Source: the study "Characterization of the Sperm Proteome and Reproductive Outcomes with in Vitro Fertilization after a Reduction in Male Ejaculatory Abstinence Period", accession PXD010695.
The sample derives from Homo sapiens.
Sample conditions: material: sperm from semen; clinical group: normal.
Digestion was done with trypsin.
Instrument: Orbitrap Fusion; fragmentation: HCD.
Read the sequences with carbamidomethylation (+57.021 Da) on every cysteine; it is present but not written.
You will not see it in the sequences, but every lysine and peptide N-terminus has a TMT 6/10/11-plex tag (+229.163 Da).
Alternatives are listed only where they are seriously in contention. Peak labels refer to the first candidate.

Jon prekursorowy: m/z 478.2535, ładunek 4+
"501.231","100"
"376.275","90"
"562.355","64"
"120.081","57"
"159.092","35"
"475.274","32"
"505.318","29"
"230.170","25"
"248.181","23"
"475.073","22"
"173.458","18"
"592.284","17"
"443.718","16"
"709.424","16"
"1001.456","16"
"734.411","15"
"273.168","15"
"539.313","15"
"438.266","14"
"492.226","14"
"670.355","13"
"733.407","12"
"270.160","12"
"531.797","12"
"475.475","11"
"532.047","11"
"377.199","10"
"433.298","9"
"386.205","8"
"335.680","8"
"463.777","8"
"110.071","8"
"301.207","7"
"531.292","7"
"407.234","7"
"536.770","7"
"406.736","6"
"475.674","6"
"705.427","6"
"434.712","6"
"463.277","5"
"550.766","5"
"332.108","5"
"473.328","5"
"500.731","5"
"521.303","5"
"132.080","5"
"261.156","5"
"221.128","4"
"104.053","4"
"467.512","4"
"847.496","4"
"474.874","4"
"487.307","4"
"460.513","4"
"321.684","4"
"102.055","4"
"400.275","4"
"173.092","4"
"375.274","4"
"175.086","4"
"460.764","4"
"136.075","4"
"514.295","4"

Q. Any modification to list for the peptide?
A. Modifications to report: none.

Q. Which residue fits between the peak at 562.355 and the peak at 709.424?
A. The gap is 147.069, which matches phenylalanine (F), residue mass 147.068.

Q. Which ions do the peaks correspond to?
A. 376.275 (y1 +K) | 562.355 (y2 +W) | 709.424 (y3 +F) | 301.207 (b1 +A) | 438.266 (b2 +H) | 539.313 (b3 +T) | 270.160 (b3^2) | 670.355 (b4 +M) | 335.680 (b4^2) | 386.205 (b5^2 +T) | 443.718 (b6^2 +D) | 1001.456 (b7 +D) | 501.231 (b7^2) | 550.766 (b8^2 +V) | 273.168 (y2-NH3^2) | 521.303 (b3-H2O) | 261.156 (b3-H2O^2) | 377.199 (b5-H2O^2) | 434.712 (b6-H2O^2) | 492.226 (b7-H2O^2) | 592.284 (b9-H2O^2) | 332.108 (TDD internal) | 104.053 (Imm-M) | 110.071 (Imm-H) | 120.081 (Imm-F) | 159.092 (Imm-W) | 230.170 (tag ion)

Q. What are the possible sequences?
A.
  AHTMTDDVTFWK (0.99)

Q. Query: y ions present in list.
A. y1, y2 and y3.

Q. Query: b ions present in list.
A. b1, b2, b3, b4, b5, b6, b7 and b8.

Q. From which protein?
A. Clathrin heavy chain 1 (CLTC, Q00610), residues 101 to 112.

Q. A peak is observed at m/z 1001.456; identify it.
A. The m/z 1001.456 peak is b7, meaning the first 7 residues (AHTMTDD), charge 1+.